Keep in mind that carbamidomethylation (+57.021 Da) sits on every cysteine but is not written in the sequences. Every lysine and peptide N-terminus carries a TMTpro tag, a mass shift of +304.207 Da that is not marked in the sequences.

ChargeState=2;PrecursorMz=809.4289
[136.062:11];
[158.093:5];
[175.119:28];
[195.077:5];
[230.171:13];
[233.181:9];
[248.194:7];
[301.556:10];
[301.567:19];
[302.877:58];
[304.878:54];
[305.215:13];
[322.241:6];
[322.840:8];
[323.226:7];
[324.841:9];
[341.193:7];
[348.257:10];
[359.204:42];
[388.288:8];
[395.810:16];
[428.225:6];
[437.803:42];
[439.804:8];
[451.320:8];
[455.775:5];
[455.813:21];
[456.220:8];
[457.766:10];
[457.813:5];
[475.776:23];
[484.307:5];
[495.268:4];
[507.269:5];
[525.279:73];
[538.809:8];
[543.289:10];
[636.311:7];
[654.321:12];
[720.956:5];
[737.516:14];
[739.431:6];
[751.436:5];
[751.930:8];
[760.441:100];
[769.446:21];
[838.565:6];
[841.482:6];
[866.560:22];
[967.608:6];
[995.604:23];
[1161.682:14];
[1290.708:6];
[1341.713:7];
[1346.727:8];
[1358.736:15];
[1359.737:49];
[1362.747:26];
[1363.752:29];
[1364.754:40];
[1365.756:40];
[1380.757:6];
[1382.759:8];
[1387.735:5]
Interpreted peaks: 760.44 [precursor-H3PO4(2+)], 525.28 [y5-H3PO4], 359.20 [y3], 175.12 [y1], 995.60 [b3], 866.56 [b2], 1161.68 [b5-H3PO4], 737.52 [b1], 305.22 [whole tag], 654.32 [y6-H3PO4], 341.19 [y3-H2O], 428.23 [y4-H3PO4], 967.61 [a3], 838.57 [a2], 158.09 [y1-NH3]
Proposed sequence: KEEPS[Phospho]PSR (99%)
Mods: phosphorylation on S5 | Chemical formula: C54[13C]14H115N14[15N]4O24P | Calculated monoisotopic mass: 1616.8420 Da | Error: +0.8 ppm | Cleavages seen: 5 of 7 | Species: Mus musculus | Stretches of unproven order: P4-S5, P6-S7

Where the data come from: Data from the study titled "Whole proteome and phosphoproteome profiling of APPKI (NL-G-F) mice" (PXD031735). Sampled organism(s): Mus musculus. Sample details: material: brain. Digestion enzyme: trypsin. Spectra were acquired by HCD fragmentation; the instrument was Q Exactive HF.